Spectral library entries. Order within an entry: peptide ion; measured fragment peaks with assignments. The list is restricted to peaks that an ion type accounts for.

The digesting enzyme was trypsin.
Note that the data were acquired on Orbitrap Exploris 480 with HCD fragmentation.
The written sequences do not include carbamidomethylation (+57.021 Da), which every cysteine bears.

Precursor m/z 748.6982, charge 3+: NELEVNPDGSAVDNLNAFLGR
• 102.055: 18 <immonium E>
• 120.081: 51 <immonium F>
• 175.117: 15 <y(1)>
• 212.103: 9 <int NP>
• 215.139: 10 <int EL-CO>
• 216.098: 27 <a(2)>
• 226.082: 11 <b(2)-H2O>
• 230.077: 9 <int DN>
• 232.140: 28 <y(2)>
• 243.135: 14 <int EL>
• 244.092: 74 <b(2)>
• 270.109: 12 <int PDG>
• 345.224: 22 <y(3)>
• 357.179: 42 <b(3)>
• 486.218: 47 <b(4)>
• 492.292: 31 <y(4)>
• 563.328: 36 <y(5)>
• 585.287: 28 <b(5)>
• 677.371: 100 <y(6)>
• 682.306: 13 <b(6)-NH3>
• 699.331: 27 <b(6)>
• 764.387: 13 <y(15)-H2O++>
• 764.878: 23 <y(15)-NH3++>
• 773.387: 75 <y(15)++>
• 790.457: 31 <y(7)>
• 904.498: 38 <y(8)>
• 1002.506: 18 <y(9)-NH3>
• 1019.526: 82 <y(9)>
• 1118.591: 35 <y(10)>
• 1189.631: 14 <y(11)>
Confidence in the match: near certain

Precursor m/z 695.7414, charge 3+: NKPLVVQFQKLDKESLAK
• 101.071: 6 <immonium Q>
• 102.055: 10 <immonium E>
• 120.081: 8 <immonium F>
• 129.103: 69 <y(1)-H2O>
• 147.113: 6 <y(1)>
• 225.135: 6 <b(2)-H2O>
• 226.119: 29 <b(2)-NH3>
• 243.145: 13 <b(2)>
• 310.213: 7 <int PLV>
• 404.197: 85 <int QFQ>
• 615.030: 6 <y(16)+++>
• 657.727: 3 <y(17)+++>
• 675.408: 4 <y(6)>
• 684.410: 3 <int PLVVQF>
• 690.074: 5 <precursor-NH3+++>
• 767.440: 6 <y(13)++>
• 790.430: 3 <y(7)>
• 816.967: 6 <y(14)++>
• 873.523: 6 <y(15)++>
• 903.513: 4 <y(8)>
• 913.044: 4 <y(16)-H2O++>
• 913.532: 5 <y(16)-NH3++>
• 922.041: 100 <y(16)++>
• 1031.614: 3 <y(9)>
• 1306.754: 4 <y(11)>
• 1434.800: 3 <y(12)>
Confidence in the match: near certain

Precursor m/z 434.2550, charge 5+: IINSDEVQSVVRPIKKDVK
• 101.071: 35 <immonium Q>
• 102.055: 61 <immonium E>
• 129.103: 100 <y(1)-H2O>
• 130.086: 14 <y(1)-NH3>
• 147.113: 40 <y(1)>
• 199.181: 48 <a(2)>
• 227.176: 32 <b(2)>
• 228.171: 9 <y(2)-H2O>
• 246.181: 80 <y(2)>
• 317.110: 13 <int NSD>
• 341.221: 15 <b(3)>
• 410.240: 8 <b(4)-H2O>
• 423.606: 22 <y(11)+++>
• 428.255: 17 <b(4)>
• 446.153: 12 <int NSDE>
• 466.293: 12 <y(12)+++>
• 492.320: 10 <y(8)++>
• 541.857: 37 <y(9)++>
• 543.278: 22 <b(5)>
• 591.398: 17 <y(10)++>
• 625.894: 15 <y(11)-H2O++>
• 626.394: 19 <y(11)-NH3++>
• 634.908: 93 <y(11)++>
• 672.314: 21 <b(6)>
• 690.423: 33 <y(12)-NH3++>
• 698.937: 36 <y(12)++>
Confidence in the match: near certain